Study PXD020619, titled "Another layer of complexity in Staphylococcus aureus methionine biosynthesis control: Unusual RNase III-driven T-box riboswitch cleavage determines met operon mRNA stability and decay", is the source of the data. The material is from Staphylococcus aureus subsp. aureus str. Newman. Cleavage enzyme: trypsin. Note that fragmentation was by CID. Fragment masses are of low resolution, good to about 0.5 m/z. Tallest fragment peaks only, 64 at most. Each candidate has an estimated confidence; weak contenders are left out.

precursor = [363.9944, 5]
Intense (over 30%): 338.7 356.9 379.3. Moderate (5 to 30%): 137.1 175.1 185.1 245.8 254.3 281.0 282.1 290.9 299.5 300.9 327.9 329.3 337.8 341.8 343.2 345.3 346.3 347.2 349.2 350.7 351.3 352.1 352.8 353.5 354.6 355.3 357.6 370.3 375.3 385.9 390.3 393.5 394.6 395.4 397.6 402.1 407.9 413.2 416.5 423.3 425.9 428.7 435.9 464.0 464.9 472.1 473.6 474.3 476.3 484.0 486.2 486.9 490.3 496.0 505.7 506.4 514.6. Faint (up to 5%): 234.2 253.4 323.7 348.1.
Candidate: SK(+8)EHANIGTIGHVDHGK(+8), confident
Monoisotopic mass: 1814.9358 Da
Mass error: -0.1 ppm
Explained intensity: 13%
Bond coverage: 5 of 16
Measured neutral mass: 1814.936 Da
Residues the ladder does not order: S1-H4, A5-G8, G11-D14, H15-K17
Explained peaks:
379.3 → y7^2
435.9 → y8^2
423.3 → b8^2
490.3 → b4
486.2 → y9^2
349.2 → y3